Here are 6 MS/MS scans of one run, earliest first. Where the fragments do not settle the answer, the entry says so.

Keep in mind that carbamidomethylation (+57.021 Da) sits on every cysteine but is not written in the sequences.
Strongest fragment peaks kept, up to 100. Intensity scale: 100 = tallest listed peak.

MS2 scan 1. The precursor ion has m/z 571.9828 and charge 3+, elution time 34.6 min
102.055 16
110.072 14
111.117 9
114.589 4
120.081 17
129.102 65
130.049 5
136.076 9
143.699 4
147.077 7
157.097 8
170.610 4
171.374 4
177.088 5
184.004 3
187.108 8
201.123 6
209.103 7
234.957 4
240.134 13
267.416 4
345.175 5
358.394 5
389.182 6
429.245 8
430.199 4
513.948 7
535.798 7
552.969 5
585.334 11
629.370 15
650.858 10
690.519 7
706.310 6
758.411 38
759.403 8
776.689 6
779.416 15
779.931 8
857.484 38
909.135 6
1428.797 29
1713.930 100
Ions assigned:
ion	m/z
y1	147.077
y3	345.175
y5	629.370
y6	758.411
y7	857.484
y7(2+)	429.245
y9(2+)	535.798
y10(2+)	585.334
y11(2+)	650.858
y12	1428.797
y13(2+)	779.416
b2	157.097
y1-NH3	130.049
a2	129.102
parent	1713.930
internal-EKM	389.182
imm. E	102.055
Putative peptide: GVEKMVNVVEKRPTQ
How sure: 99%
Modified residues: none
Source protein: Neuroendocrine convertase 1 (Pcsk1, P63239)

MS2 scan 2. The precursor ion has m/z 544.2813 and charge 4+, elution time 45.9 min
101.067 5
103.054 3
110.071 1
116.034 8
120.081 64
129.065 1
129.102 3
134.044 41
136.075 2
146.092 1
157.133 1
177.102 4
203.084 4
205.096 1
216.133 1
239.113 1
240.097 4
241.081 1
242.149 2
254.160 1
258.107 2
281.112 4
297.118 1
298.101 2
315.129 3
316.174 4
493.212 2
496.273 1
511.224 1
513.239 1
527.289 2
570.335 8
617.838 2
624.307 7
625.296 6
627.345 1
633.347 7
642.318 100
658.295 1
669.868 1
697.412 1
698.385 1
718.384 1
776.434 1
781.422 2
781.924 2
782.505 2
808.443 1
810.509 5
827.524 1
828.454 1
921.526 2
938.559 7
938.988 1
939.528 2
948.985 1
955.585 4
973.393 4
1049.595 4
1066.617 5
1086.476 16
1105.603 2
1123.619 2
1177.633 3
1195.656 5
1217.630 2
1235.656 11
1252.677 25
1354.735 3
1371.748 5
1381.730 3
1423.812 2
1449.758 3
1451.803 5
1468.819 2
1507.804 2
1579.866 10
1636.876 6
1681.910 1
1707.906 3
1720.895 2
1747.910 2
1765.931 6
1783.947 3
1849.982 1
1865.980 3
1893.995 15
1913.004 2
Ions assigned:
ion	m/z
y1	134.044
y2	281.112
b2	242.149
b4	527.289
b5	642.318
b11(2+)	669.868
b12	1451.803
b13	1579.866
b16	1893.995
y1-H2O	116.034
b5-H2O	624.307
b5-NH3	625.296
b8-NH3(2+)	496.273
b13-NH3(2+)	781.924
b16-NH3(2+)	938.988
a12	1423.812
internal-GF-CO	177.102
internal-MA	203.084
internal-GF	205.096
internal-QE-H2O	240.097
internal-PR	254.160
internal-QE	258.107
internal-QEG-H2O	297.118
internal-QEG	315.129
internal-PRIKMA	697.412
imm. F	120.081
Putative peptide: QLERDPRIKMALQQEGFD
How sure: 99%
Modified residues: none
Source protein: Neuroendocrine convertase 2 (Pcsk2, P21661)

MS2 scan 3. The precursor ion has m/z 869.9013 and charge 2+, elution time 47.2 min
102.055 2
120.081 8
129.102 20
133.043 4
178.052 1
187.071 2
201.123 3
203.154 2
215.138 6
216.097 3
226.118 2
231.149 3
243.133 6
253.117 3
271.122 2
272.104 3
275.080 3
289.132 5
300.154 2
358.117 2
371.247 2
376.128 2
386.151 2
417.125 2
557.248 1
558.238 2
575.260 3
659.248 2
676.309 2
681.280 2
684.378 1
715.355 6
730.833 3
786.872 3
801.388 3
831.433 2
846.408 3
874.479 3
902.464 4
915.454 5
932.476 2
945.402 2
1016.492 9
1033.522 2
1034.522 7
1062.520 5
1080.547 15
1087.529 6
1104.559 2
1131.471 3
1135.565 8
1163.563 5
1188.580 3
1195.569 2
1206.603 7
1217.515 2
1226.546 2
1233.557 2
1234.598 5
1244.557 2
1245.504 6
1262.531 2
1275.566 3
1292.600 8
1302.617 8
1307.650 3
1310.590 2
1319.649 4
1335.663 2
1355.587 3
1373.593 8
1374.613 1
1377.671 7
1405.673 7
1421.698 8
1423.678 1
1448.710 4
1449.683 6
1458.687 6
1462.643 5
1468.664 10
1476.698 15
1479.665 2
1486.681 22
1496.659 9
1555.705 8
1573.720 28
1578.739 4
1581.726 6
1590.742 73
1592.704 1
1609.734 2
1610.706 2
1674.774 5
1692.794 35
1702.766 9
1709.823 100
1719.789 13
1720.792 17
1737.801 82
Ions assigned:
ion	m/z
y2	253.117
y9	1080.547
y10	1195.569
y11	1310.590
y13	1496.659
b2	243.133
b3	300.154
b6	659.248
b11	1245.504
b12	1373.593
b13	1486.681
b14	1573.720
y11-H2O	1292.600
b12-H2O	1355.587
b13-H2O	1468.664
b14-H2O	1555.705
a2	215.138
a13	1458.687
internal-GEDD	417.125
internal-PDRSMK	715.355
imm. E	102.055
imm. F	120.081
Putative peptide: LEGEDDPDRSMKLSF
How sure: 99%
Modified residues: none
Source protein: Chromogranin-A (Chga, P26339)

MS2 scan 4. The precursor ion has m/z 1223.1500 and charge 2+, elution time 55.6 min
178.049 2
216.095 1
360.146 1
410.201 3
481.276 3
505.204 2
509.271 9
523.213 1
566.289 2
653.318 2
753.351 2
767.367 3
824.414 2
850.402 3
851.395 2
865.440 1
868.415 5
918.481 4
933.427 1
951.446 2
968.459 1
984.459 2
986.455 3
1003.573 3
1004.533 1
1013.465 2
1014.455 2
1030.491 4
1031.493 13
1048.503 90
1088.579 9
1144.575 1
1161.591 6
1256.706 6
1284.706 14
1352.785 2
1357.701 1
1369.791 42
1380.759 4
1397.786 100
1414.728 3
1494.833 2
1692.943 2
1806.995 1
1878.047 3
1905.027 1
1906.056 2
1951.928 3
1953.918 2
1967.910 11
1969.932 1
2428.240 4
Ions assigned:
ion	m/z
y7	753.351
y9	951.446
y10	1048.503
y11	1161.591
y13	1357.701
y14	1414.728
b8	918.481
b10	1088.579
b12	1284.706
b13	1397.786
b14	1494.833
b16	1692.943
b17	1806.995
b18	1906.056
y5-NH3	523.213
y9-H2O	933.427
y10-H2O	1030.491
y10-NH3	1031.493
y11-NH3	1144.575
b13-NH3	1380.759
a12	1256.706
a13	1369.791
a18	1878.047
internal-PPTN	410.201
internal-PPTNV	509.271
internal-PPTNVG	566.289
Putative peptide: FLVRSSNNLGPVLPPTNVGSNTY-[-0.9840]
How sure: 90%
Modified residues: amidation on the C-terminus
Source protein: Islet amyloid polypeptide (Iapp, P12968)

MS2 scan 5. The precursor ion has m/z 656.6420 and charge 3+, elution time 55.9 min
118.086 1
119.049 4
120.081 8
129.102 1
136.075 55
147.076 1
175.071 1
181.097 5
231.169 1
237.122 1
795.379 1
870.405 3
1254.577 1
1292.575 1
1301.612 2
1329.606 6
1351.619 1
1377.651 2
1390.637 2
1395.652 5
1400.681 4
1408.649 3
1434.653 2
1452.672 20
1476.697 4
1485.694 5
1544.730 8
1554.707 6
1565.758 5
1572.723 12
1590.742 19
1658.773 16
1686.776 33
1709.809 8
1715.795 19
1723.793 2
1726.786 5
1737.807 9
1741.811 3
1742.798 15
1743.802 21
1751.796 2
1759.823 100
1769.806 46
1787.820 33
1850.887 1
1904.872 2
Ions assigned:
ion	m/z
y14	1377.651
y18	1769.806
b15	1476.697
y18-H2O	1751.796
b2-H2O	181.097
Putative peptide: TPSTM[+15.9949]GSTLDIPSATDSASL
How sure: 45%

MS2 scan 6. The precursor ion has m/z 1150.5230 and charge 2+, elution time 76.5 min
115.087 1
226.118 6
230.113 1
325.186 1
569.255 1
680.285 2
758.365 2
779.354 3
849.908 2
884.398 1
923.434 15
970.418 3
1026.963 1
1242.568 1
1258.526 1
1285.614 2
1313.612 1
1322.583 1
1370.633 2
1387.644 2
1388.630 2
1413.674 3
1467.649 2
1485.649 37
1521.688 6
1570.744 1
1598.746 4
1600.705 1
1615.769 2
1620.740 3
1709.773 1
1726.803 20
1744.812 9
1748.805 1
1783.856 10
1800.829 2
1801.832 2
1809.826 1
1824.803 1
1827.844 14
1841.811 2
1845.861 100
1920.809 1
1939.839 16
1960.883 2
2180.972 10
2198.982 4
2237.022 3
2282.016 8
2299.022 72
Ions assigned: none made
Putative peptide: unknown

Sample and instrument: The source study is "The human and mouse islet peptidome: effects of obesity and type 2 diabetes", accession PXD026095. Species in the dataset: Homo sapiens and Mus musculus. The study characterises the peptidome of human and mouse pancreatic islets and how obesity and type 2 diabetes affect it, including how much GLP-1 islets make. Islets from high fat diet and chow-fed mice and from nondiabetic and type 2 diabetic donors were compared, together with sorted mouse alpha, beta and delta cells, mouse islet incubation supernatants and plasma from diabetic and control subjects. No digest: the peptides were measured without adding a protease. The mass spectrometer was Q Exactive.